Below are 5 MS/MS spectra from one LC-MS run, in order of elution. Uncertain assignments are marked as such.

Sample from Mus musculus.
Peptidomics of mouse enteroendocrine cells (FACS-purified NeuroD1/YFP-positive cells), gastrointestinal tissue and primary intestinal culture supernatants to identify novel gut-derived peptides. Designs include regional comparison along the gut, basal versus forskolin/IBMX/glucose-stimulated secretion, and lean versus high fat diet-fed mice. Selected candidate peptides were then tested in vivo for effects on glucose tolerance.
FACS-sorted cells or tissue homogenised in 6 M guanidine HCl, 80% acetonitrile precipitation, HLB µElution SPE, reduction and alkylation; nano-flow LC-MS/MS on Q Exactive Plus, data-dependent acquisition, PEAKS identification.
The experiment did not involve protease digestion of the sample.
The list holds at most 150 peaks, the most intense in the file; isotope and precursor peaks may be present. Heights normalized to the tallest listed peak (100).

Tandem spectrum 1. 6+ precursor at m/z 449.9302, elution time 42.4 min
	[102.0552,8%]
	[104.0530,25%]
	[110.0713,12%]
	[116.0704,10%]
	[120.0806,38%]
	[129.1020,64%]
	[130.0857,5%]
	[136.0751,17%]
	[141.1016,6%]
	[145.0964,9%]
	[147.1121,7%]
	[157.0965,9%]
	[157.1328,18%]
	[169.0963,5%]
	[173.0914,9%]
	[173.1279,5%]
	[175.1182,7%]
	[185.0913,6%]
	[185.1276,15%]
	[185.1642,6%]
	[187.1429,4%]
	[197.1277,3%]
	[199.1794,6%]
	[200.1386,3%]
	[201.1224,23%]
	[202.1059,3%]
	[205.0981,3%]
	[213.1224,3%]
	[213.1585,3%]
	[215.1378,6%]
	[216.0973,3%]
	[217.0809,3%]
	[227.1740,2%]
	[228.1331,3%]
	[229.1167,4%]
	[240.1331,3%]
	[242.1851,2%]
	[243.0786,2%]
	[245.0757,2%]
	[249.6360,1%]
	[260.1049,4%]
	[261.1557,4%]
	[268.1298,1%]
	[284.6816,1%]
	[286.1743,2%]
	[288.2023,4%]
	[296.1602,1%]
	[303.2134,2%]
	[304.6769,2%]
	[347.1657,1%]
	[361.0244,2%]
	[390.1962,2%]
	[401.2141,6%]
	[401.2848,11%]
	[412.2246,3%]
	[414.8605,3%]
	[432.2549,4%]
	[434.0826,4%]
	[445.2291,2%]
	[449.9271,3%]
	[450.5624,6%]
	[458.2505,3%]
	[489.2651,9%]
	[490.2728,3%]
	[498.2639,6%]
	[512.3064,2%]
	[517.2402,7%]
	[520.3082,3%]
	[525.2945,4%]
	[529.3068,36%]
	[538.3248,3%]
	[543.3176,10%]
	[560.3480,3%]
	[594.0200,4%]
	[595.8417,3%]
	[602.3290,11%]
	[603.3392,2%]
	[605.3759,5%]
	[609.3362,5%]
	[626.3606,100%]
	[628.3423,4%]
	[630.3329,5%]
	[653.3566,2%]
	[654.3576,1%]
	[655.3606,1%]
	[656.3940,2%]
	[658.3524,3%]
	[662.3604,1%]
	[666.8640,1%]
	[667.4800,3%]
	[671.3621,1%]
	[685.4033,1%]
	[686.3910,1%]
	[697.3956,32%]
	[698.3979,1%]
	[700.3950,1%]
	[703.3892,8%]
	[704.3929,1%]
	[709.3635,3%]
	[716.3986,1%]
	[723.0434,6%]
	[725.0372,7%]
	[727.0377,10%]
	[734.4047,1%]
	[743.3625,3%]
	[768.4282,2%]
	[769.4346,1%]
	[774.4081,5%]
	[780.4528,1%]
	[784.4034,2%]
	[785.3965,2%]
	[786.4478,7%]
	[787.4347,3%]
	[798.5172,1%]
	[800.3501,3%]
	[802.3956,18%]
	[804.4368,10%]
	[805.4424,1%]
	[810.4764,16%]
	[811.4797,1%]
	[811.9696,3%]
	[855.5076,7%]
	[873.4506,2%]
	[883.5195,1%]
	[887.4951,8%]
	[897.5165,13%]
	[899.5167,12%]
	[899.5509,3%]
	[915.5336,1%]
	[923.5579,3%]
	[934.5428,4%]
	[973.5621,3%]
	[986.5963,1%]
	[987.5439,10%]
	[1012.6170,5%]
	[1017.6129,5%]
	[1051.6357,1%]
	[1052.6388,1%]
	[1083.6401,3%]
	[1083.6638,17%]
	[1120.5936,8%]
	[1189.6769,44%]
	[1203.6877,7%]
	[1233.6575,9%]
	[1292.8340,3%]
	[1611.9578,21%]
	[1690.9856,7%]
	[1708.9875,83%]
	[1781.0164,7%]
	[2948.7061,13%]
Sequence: MQKEITALAPSTMKIKIIAPPERK (confidence 99%)
Interpreted peaks:
- 102.0552: immonium E
- 104.0530: immonium M
- 129.1020: y1-H2O
- 130.0857: y1-NH3
- 147.1121: y1
- 243.0786: b2-NH3
- 260.1049: b2
- 286.1743: int ITA
- 303.2134: y2
- 304.6769: y5-H2O 2+
- 432.2549: y3
- 449.9271: precursor 6+
- 458.2505: b8 2+
- 517.2402: b4
- 529.3068: y4
- 594.0200: y16 3+
- 602.3290: a5
- 609.3362: y5-NH3
- 626.3606: y5
- 630.3329: b5
- 658.3524: int PSTMKI
- 697.3956: y6
- 698.3979: y6 13C
- 784.4034: b7-H2O
- 810.4764: y7
- 811.4797: y7 13C
- 923.5579: y8
- 1292.8340: y11
- 1611.9578: y14
- 1690.9856: y15-H2O
- 1708.9875: y15

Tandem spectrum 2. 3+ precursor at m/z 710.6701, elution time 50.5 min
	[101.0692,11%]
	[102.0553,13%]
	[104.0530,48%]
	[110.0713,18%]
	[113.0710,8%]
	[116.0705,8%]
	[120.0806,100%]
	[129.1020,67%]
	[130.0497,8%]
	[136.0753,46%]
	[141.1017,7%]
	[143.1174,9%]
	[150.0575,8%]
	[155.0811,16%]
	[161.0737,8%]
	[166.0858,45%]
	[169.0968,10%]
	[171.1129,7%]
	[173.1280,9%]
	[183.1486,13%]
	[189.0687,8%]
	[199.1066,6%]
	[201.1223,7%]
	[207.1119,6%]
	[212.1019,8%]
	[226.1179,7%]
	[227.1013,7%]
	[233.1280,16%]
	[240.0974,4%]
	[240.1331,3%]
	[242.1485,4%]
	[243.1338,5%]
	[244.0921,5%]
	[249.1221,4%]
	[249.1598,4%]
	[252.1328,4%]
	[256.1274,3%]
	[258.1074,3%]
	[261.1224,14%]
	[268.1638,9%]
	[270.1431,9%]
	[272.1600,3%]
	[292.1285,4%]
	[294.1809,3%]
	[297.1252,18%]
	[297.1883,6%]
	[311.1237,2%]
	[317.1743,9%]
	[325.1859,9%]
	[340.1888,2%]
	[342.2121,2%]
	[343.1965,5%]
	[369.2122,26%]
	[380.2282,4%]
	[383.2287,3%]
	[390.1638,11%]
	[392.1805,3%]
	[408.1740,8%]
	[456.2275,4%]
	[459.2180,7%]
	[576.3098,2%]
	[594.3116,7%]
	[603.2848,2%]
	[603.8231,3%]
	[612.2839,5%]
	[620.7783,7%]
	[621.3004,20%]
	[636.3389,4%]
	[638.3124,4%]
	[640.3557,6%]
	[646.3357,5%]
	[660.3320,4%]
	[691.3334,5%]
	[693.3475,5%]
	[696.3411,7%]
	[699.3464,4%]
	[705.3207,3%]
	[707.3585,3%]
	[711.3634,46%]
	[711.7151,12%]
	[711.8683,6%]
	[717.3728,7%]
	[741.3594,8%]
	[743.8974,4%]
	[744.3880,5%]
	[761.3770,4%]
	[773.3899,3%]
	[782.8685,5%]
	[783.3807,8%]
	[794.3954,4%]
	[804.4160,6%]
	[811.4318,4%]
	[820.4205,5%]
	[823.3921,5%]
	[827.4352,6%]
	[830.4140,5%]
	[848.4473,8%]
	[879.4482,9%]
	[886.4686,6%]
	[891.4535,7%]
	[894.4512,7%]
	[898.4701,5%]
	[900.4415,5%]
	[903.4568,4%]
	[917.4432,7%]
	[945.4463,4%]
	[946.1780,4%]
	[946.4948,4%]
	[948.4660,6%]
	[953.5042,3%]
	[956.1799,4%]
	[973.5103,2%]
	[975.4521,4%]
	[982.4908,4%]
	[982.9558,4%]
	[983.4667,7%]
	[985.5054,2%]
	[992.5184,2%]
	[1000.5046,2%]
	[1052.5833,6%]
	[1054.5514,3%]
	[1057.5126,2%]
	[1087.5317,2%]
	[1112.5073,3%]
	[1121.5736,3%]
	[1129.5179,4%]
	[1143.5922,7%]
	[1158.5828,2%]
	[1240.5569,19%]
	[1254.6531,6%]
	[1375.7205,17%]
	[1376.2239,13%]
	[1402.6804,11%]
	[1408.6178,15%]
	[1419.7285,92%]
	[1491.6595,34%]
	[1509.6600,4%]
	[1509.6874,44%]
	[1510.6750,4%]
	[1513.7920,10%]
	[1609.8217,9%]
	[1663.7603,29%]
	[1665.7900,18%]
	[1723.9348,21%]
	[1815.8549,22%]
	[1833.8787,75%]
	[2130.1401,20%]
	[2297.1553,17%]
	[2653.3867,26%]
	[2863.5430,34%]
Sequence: YDKQREEYQPATPGLGMF (confidence 90%)
Interpreted peaks:
- 101.0692: immonium Q
- 102.0553: immonium E
- 104.0530: immonium M
- 120.0806: immonium F
- 136.0753: immonium Y
- 166.0858: y1
- 252.1328: int PAT-H2O
- 256.1274: int TPG
- 268.1638: int PGL
- 270.1431: int PAT
- 297.1252: y2
- 325.1859: int PGLG
- 369.2122: int TPGL
- 390.1638: b3-NH3
- 456.2275: int PGLGM
- 620.7783: b9 2+
- 621.3004: y6
- 823.3921: b14-H2O 2+
- 917.4432: b16 2+
- 975.4521: y17-NH3 2+
- 982.9558: b17 2+
- 1112.5073: b8
- 1240.5569: b9
- 1491.6595: b12-H2O
- 1509.6874: b12
- 1663.7603: b14
- 1815.8549: b16-H2O
- 1833.8787: b16

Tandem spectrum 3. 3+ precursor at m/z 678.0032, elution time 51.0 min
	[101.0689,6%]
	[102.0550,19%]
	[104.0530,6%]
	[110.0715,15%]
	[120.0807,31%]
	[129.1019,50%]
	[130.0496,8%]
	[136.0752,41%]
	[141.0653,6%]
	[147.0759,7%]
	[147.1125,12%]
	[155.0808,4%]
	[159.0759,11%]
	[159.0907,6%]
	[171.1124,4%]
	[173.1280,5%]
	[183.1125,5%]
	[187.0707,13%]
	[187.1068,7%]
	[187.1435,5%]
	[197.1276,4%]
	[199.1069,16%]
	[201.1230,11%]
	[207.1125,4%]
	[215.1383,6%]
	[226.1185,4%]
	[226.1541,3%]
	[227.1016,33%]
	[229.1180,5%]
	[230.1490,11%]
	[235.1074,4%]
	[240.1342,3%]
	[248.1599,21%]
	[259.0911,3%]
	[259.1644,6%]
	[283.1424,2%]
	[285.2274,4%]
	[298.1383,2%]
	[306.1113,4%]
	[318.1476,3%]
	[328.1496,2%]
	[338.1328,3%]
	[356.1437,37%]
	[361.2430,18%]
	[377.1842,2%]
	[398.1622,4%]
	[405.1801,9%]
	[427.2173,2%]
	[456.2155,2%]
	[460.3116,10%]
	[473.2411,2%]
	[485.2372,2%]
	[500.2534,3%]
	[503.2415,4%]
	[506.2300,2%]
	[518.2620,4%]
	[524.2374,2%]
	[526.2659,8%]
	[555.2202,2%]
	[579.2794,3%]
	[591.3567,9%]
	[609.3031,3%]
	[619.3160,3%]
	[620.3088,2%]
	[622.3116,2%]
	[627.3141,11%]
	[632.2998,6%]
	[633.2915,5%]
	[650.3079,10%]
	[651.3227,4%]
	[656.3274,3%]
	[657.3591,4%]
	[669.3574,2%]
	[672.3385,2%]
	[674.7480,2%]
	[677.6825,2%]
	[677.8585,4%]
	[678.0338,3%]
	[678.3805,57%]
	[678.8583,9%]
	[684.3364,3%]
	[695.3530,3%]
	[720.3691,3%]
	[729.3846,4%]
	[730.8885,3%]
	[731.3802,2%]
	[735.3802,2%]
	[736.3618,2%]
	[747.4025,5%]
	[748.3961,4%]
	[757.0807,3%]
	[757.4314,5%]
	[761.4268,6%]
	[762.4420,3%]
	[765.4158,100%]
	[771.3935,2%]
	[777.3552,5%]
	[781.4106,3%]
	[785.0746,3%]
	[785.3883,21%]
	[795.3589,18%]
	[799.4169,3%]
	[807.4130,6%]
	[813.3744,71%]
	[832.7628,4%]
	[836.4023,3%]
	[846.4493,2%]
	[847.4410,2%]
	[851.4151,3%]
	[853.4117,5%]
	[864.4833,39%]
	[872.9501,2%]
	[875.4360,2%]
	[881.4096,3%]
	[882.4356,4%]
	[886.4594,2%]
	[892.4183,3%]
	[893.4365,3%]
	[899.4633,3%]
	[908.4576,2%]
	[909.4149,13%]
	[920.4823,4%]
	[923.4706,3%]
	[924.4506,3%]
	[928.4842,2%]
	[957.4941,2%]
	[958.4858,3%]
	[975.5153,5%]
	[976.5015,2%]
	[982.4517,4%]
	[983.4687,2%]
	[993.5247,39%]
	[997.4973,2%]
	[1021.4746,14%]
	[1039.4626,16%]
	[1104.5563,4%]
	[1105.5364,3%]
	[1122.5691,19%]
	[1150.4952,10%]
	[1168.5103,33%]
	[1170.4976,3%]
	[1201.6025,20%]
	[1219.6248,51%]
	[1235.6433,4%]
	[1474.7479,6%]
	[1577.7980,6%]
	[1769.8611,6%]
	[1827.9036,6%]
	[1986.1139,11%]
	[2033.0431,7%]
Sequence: GETKSFYPEEVSSMVLTK (confidence 99%)
Interpreted peaks:
- 102.0550: immonium E
- 104.0530: immonium M
- 120.0807: immonium F
- 129.1019: y1-H2O
- 136.0752: immonium Y
- 147.1125: y1
- 159.0759: a2
- 187.0707: b2
- 187.1068: int VS
- 187.1435: int LT-CO
- 197.1276: int LT-H2O
- 199.1069: int PE-CO
- 201.1230: int EV-CO
- 207.1125: int SF-CO
- 215.1383: int LT
- 227.1016: int PE
- 229.1180: int EV
- 230.1490: y2-H2O
- 235.1074: int SF
- 248.1599: y2
- 259.0911: int EE
- 306.1113: int SSM
- 318.1476: int SMV
- 338.1328: int PEE-H2O
- 356.1437: int PEE
- 361.2430: y3
- 405.1801: int VSSM
- 460.3116: y4
- 485.2372: b5-H2O
- 503.2415: b5
- 526.2659: int KSFY
- 591.3567: y5
- 632.2998: b6-H2O
- 633.2915: b6-NH3
- 650.3079: b6
- 747.4025: y7-H2O
- 748.3961: y7-NH3
- 765.4158: y7
- 795.3589: b7-H2O
- 813.3744: b7
- 864.4833: y8
- 872.9501: y15 2+
- 892.4183: b8-H2O
- 923.4706: y16 2+
- 975.5153: y9-H2O
- 976.5015: y9-NH3
- 993.5247: y9
- 1039.4626: b9
- 1104.5563: y10-H2O
- 1105.5364: y10-NH3
- 1122.5691: y10
- 1150.4952: b10-H2O
- 1168.5103: b10
- 1201.6025: y11-H2O
- 1219.6248: y11
- 1827.9036: y16-H2O

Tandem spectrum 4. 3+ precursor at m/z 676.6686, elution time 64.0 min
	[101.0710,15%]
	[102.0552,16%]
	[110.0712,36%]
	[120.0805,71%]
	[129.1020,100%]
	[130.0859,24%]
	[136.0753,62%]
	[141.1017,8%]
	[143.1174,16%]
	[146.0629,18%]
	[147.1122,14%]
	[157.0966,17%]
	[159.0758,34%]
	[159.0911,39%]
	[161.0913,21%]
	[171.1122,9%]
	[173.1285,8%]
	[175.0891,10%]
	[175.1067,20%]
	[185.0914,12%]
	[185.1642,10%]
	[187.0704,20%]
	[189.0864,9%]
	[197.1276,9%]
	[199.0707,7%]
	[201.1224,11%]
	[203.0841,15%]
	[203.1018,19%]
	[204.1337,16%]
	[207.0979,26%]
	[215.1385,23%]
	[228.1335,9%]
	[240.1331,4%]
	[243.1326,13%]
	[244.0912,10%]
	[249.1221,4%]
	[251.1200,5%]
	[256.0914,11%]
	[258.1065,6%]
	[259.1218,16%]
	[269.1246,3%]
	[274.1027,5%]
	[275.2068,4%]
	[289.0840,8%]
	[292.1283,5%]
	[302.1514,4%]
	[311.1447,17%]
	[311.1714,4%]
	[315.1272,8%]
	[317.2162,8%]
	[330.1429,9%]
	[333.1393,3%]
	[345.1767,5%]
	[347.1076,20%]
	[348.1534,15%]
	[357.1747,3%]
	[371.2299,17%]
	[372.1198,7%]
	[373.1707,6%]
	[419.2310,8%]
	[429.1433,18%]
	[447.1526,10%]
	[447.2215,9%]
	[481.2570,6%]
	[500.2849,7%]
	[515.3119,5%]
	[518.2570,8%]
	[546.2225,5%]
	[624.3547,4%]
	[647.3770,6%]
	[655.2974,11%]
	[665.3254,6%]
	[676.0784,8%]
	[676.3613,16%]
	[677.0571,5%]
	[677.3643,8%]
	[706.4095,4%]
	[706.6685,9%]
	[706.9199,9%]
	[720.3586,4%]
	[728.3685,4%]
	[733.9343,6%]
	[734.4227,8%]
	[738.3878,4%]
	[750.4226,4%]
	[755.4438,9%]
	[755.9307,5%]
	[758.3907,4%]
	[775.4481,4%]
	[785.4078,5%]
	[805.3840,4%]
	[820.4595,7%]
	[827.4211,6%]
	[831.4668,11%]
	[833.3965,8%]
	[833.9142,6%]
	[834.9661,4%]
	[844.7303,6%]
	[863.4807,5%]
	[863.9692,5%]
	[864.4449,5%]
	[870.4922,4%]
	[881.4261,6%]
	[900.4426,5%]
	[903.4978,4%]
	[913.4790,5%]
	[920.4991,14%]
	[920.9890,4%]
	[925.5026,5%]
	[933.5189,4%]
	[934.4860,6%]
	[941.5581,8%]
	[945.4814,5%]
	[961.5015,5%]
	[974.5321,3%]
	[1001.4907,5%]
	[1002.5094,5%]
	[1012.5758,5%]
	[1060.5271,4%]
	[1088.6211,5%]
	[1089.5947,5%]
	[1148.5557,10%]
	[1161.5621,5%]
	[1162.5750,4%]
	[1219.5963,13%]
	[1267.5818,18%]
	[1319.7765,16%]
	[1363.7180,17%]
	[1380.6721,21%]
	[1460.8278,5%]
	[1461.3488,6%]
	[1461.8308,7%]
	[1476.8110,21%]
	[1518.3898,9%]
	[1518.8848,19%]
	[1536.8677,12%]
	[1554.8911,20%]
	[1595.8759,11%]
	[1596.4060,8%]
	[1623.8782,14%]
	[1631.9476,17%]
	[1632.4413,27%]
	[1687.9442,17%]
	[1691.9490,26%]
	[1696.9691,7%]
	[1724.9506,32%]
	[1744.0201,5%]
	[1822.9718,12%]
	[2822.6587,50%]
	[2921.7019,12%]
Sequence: TTPSYVAFTDTERLIGDAA (confidence 60%)
Interpreted peaks:
- 102.0552: immonium E
- 120.0805: immonium F
- 136.0753: immonium Y
- 161.0913: y2
- 175.1067: a2
- 185.0914: b2-H2O
- 203.1018: b2
- 258.1065: y3-H2O
- 315.1272: y4-H2O
- 333.1393: y4
- 720.3586: b7
- 827.4211: y8-NH3
- 945.4814: y9
- 1060.5271: y10
- 1161.5621: y11
- 1162.5750: y11 13C

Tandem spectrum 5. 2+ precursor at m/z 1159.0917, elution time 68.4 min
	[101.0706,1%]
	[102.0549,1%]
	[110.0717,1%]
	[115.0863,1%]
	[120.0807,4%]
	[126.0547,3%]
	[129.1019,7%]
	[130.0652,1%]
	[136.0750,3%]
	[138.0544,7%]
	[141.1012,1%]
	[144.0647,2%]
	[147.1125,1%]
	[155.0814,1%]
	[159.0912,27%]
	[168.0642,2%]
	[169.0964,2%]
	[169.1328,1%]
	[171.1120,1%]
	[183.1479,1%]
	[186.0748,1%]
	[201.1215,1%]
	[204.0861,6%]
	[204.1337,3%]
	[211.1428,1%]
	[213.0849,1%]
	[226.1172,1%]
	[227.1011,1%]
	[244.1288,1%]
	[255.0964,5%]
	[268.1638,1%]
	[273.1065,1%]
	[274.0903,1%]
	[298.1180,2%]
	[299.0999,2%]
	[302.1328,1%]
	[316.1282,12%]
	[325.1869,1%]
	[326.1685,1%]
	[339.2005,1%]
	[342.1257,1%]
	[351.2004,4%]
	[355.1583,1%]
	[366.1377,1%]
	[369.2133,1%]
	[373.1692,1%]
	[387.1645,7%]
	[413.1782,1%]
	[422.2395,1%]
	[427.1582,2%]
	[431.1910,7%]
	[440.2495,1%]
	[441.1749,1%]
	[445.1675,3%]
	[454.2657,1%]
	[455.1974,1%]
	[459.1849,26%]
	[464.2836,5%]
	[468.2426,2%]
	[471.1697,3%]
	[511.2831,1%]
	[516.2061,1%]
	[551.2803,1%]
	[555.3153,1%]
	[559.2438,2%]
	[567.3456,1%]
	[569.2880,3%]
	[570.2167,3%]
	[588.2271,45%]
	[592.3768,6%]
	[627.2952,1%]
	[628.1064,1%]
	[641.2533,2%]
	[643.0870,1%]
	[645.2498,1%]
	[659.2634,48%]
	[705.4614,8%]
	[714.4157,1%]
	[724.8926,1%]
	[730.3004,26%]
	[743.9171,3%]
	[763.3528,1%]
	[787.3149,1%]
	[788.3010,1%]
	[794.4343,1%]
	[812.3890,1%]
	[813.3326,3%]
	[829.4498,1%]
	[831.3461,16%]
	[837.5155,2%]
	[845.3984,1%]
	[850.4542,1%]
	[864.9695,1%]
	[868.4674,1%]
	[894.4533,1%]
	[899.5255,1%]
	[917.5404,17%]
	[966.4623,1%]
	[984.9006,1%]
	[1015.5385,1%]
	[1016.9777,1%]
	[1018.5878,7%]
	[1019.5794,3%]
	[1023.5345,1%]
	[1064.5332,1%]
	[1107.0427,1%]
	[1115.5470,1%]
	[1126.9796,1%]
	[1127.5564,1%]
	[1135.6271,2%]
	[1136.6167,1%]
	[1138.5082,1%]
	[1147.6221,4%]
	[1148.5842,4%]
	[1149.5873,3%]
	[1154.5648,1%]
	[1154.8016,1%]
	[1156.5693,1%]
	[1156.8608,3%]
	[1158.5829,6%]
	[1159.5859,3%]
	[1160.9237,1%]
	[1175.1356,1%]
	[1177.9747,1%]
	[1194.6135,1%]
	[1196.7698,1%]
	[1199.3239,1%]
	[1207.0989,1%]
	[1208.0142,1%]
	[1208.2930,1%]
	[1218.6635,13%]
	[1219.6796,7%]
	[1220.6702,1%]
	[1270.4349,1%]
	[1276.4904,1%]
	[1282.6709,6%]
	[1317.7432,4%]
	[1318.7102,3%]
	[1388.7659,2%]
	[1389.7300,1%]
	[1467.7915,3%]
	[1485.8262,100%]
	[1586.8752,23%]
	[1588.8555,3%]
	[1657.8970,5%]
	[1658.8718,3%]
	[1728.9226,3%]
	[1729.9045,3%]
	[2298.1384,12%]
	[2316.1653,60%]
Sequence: PAVAETPDIKLFGKWSTDDVQ (confidence 90%)
Interpreted peaks:
- 101.0706: immonium Q
- 102.0549: immonium E
- 120.0807: immonium F
- 141.1012: a2
- 159.0912: immonium W
- 169.0964: b2
- 268.1638: b3
- 339.2005: b4
- 440.2495: a5
- 468.2426: b5
- 551.2803: b6-H2O
- 569.2880: b6
- 763.3528: b8-H2O
- 894.4533: b9
- 1135.6271: b11